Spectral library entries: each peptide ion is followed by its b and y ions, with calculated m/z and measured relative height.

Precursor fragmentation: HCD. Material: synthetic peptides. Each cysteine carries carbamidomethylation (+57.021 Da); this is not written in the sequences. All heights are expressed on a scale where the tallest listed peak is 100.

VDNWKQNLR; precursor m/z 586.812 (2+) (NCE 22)
175.119 | 7 (y(1)+)
215.103 | 3 (b(2)+)
329.146 | 14 (b(3)+)
402.246 | 11 (y(3)+)
422.743 | 3 (y(6)++)
479.764 | 100 (y(7)++)
515.225 | 10 (b(4)+)
530.305 | 34 (y(4)+)
537.278 | 29 (y(8)++)
658.399 | 35 (y(5)+)
771.378 | 3 (b(6)+)
844.479 | 10 (y(6)+)
958.522 | 3 (y(7)+)
998.505 | 4 (b(8)+)

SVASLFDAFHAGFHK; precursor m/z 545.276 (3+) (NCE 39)
147.113 | 26 (y(1)+)
187.108 | 100 (b(2)+)
258.145 | 14 (b(3)+)
284.172 | 25 (y(2)+)
345.177 | 5 (b(4)+)
348.682 | 5 (y(6)++)
422.217 | 4 (y(7)++)
457.735 | 6 (y(8)++)
488.262 | 33 (y(4)+)
515.249 | 12 (y(9)++)
559.299 | 37 (y(5)+)
588.783 | 20 (y(10)++)
645.325 | 7 (y(11)++)
688.841 | 2 (y(12)++)
696.358 | 44 (y(6)+)
724.359 | 2 (y(13)++)
843.426 | 23 (y(7)+)
914.463 | 27 (y(8)+)
1029.490 | 38 (y(9)+)
1176.558 | 28 (y(10)+)

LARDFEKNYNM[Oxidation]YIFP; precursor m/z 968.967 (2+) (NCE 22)
263.139 | 6 (y(2)+)
456.257 | 2 (b(4)+)
603.325 | 1 (b(5)+)
732.367 | 5 (b(6)+)
781.359 | 7 (b(12)++)
837.901 | 54 (b(13)++)
860.462 | 3 (b(7)+)
911.435 | 100 (b(14)++)
1674.794 | 2 (b(13)+)

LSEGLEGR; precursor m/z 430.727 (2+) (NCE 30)
175.119 | 16 (y(1)+)
201.123 | 30 (b(2)+)
232.140 | 24 (y(2)+)
361.183 | 20 (y(3)+)
374.185 | 3 (y(7)++)
474.267 | 8 (y(4)+)
531.289 | 77 (y(5)+)
660.331 | 86 (y(6)+)
747.363 | 100 (y(7)+)

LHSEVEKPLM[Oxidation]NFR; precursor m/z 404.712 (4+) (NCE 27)
175.119 | 34 (y(1)+)
251.150 | 72 (b(2)+)
322.187 | 34 (y(2)+)
338.182 | 25 (b(3)+)
383.874 | 5 (y(9)+++)
397.205 | 34 (y(6)++)
436.230 | 100 (y(3)+)
460.745 | 19 (b(8)++)
461.252 | 27 (y(7)++)
467.225 | 78 (b(4)+)
517.287 | 85 (b(9)++)
525.774 | 29 (y(8)++)
575.308 | 8 (y(9)++)
583.266 | 15 (y(4)+)
695.336 | 26 (b(6)+)
696.350 | 11 (y(5)+)
793.403 | 50 (y(6)+)
823.431 | 4 (b(7)+)

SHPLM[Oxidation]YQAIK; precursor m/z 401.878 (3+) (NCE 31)
147.113 | 84 (y(1)+)
225.098 | 100 (b(2)+)
260.197 | 19 (y(2)+)
291.639 | 5 (b(5)++)
322.151 | 15 (b(3)+)
331.234 | 39 (y(3)+)
435.235 | 74 (b(4)+)
459.293 | 8 (y(4)+)
582.270 | 47 (b(5)+)
622.356 | 32 (y(5)+)
873.392 | 4 (b(7)+)

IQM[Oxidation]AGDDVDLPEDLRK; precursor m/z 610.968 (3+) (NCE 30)
147.113 | 14 (y(1)+)
242.150 | 35 (b(2)+)
303.214 | 2 (y(2)+)
379.214 | 65 (y(6)++)
389.185 | 13 (b(3)+)
416.298 | 20 (y(3)+)
435.756 | 20 (y(7)++)
460.222 | 4 (b(4)+)
493.269 | 6 (y(8)++)
531.325 | 12 (y(4)+)
542.803 | 6 (y(9)++)
600.317 | 4 (y(10)++)
660.367 | 11 (y(5)+)
686.341 | 17 (y(12)++)
721.860 | 34 (y(13)++)
747.298 | 13 (b(7)+)
757.420 | 100 (y(6)+)
795.377 | 49 (y(14)++)
859.407 | 5 (y(15)++)
870.504 | 12 (y(7)+)
961.393 | 18 (b(9)+)
985.531 | 17 (y(8)+)
1084.600 | 3 (y(9)+)

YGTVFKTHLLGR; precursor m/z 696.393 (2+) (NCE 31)
175.119 | 10 (y(1)+)
221.092 | 17 (b(2)+)
232.140 | 18 (y(2)+)
322.140 | 47 (b(3)+)
345.224 | 18 (y(3)+)
348.711 | 2 (y(6)++)
412.759 | 8 (y(7)++)
421.208 | 8 (b(4)+)
458.309 | 18 (y(4)+)
467.743 | 1 (b(8)++)
486.293 | 30 (y(8)++)
535.827 | 22 (y(9)++)
568.277 | 4 (b(5)+)
580.827 | 1 (b(10)++)
586.351 | 26 (y(10)++)
595.367 | 43 (y(5)+)
609.338 | 1 (b(11)++)
614.862 | 34 (y(11)++)
797.419 | 7 (b(7)+)
824.510 | 69 (y(7)+)
934.478 | 3 (b(8)+)
971.578 | 100 (y(8)+)
1047.562 | 6 (b(9)+)
1070.647 | 14 (y(9)+)
1160.646 | 4 (b(10)+)
1171.695 | 5 (y(10)+)
1217.668 | 3 (b(11)+)
1228.716 | 4 (y(11)+)

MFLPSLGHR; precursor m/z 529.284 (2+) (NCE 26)
175.119 | 4 (y(1)+)
279.116 | 57 (b(2)+)
285.161 | 1 (y(5)++)
312.178 | 1 (y(2)+)
333.688 | 24 (y(6)++)
369.199 | 4 (y(3)+)
390.230 | 19 (y(7)++)
392.200 | 13 (b(3)+)
482.283 | 2 (y(4)+)
569.315 | 6 (y(5)+)
666.368 | 100 (y(6)+)
779.452 | 20 (y(7)+)

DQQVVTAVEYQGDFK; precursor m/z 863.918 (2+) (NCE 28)
147.113 | 18 (y(1)+)
244.093 | 41 (b(2)+)
294.181 | 9 (y(2)+)
372.151 | 92 (b(3)+)
466.230 | 17 (y(4)+)
471.220 | 72 (b(4)+)
570.288 | 19 (b(5)+)
594.288 | 14 (y(5)+)
671.336 | 4 (b(6)+)
742.373 | 14 (b(7)+)
742.375 | 14 (y(13)++)
757.352 | 24 (y(6)+)
841.441 | 8 (b(8)+)
886.394 | 38 (y(7)+)
985.463 | 46 (y(8)+)
1056.500 | 39 (y(9)+)
1157.547 | 100 (y(10)+)
1256.616 | 89 (y(11)+)
1355.684 | 28 (y(12)+)
1483.743 | 8 (y(13)+)

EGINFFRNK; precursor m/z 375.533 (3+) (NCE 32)
147.113 | 100 (y(1)+)
209.132 | 8 (y(3)++)
261.156 | 7 (y(2)+)
282.666 | 18 (y(4)++)
356.200 | 45 (y(5)++)
413.222 | 23 (y(6)++)
417.257 | 23 (y(3)+)
564.325 | 76 (y(4)+)
711.394 | 29 (y(5)+)
825.437 | 24 (y(6)+)

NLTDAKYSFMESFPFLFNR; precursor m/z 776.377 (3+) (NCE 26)
175.119 | 9 (y(1)+)
228.134 | 14 (b(2)+)
397.221 | 37 (y(6)++)
436.230 | 8 (y(3)+)
549.314 | 7 (y(4)+)
694.314 | 7 (b(12)++)
696.383 | 11 (y(5)+)
793.436 | 100 (y(6)+)
806.404 | 6 (b(7)+)
940.504 | 16 (y(7)+)
999.975 | 13 (y(16)++)
1027.536 | 13 (y(8)+)
1050.498 | 21 (y(17)++)
1156.579 | 8 (y(9)+)

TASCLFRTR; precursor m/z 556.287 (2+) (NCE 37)
173.092 | 100 (b(2)+)
175.119 | 87 (y(1)+)
260.124 | 15 (b(3)+)
276.167 | 29 (y(2)+)
290.172 | 5 (y(4)++)
346.714 | 8 (y(5)++)
418.708 | 5 (b(7)++)
420.155 | 6 (b(4)+)
426.729 | 18 (y(6)++)
432.268 | 4 (y(3)+)
470.245 | 60 (y(7)++)
505.764 | 42 (y(8)++)
579.336 | 19 (y(4)+)
692.420 | 8 (y(5)+)
836.408 | 27 (b(7)+)
852.451 | 9 (y(6)+)
937.456 | 7 (b(8)+)
939.483 | 14 (y(7)+)

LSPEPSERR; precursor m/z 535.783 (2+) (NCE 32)
175.119 | 16 (y(1)+)
201.123 | 7 (b(2)+)
322.677 | 48 (y(5)++)
331.220 | 8 (y(2)+)
427.219 | 21 (b(4)+)
435.725 | 100 (y(7)++)
479.241 | 31 (y(8)++)
644.347 | 14 (y(5)+)
773.390 | 3 (y(6)+)
870.443 | 10 (y(7)+)
896.447 | 3 (b(8)+)